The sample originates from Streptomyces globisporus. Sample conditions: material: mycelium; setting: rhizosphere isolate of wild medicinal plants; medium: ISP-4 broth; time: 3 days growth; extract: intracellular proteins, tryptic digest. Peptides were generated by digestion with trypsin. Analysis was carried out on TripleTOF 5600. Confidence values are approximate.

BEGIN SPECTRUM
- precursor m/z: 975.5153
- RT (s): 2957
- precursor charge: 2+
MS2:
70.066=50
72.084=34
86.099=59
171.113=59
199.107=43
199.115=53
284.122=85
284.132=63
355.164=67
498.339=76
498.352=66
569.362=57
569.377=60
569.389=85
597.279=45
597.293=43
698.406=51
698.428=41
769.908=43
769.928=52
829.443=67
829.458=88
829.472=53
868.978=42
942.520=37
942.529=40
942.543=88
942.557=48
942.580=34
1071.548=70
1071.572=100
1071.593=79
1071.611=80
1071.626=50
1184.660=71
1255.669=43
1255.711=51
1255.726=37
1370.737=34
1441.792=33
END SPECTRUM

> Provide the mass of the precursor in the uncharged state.
A neutral mass of 1949.016 Da follows from (m/z − 1.00728) × 2.

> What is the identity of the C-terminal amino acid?
Arginine, R.

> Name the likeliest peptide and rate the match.
GGVPTPADALEIMEAPLLR - 0.99

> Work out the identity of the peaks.
942.543 y8; 829.458 y7; 284.122 internal PAD; 1071.593 y9; 498.339 y4; 1184.660 y10; 355.164 internal PADA; 569.377 y5; 86.099 imm(L/I); 1255.711 y11; 70.066 imm(P); 769.908 y14(2+); 868.978 y16(2+); 698.428 y6; 1370.737 y12; 1441.792 y13

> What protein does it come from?
Lysine--tRNA ligase (lysS, A0ABN8VAB9), residues 340 to 358.